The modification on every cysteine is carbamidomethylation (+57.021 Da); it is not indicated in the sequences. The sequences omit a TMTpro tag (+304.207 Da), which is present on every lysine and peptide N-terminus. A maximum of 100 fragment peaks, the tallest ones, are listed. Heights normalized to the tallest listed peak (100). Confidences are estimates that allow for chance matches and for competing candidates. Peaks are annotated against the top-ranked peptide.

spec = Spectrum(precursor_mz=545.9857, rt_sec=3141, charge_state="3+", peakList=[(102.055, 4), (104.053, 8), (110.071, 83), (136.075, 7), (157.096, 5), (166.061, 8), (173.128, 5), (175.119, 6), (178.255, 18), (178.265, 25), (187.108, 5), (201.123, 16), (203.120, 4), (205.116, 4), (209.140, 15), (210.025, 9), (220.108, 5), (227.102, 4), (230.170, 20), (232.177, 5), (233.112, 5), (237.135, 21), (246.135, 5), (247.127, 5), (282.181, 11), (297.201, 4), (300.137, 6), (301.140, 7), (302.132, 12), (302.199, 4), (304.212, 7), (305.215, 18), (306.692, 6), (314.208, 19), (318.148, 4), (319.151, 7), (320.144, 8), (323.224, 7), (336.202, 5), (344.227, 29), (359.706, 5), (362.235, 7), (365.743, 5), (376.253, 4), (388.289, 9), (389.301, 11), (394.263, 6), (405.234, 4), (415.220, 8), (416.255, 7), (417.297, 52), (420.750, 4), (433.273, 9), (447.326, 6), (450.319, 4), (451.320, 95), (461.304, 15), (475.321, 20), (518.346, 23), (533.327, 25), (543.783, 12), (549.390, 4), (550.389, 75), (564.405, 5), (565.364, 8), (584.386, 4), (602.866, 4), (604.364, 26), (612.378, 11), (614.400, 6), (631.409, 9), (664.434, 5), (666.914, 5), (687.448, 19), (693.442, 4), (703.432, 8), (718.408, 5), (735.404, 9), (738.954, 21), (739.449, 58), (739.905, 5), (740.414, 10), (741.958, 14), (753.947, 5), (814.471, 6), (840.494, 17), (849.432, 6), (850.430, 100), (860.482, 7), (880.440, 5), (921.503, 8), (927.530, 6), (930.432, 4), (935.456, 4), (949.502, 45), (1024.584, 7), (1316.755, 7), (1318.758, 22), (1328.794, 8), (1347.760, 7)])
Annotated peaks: immonium M at 104.053 | immonium H at 110.071 | tag ion at 305.215 | internal VHV at 336.202 | y3(2+) at 344.227 | y1 at 451.320 | b2 at 533.327 | b7(2+) at 543.783 | y2 at 550.389 | b3 at 604.364 | y3 at 687.448 | b4 at 735.404 | b5 at 850.430 | a6 at 921.503 | b6 at 949.502
Top candidate: IDAMDVHVK - confident, 99%
Mods: only the fixed ones
Chemical formula: C60[13C]14H124N14[15N]4O20S
Monoisotopic mass: 1634.9311 Da
Explained intensity: 41%
Order taken from the database: I1-D2

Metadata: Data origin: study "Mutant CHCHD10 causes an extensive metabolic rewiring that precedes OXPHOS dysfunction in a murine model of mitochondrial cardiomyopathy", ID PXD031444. The sample material stems from Mus musculus. Recorded for this sample: material: heart. Proteins were digested with trypsin. Acquisition: HCD on Orbitrap Fusion Lumos.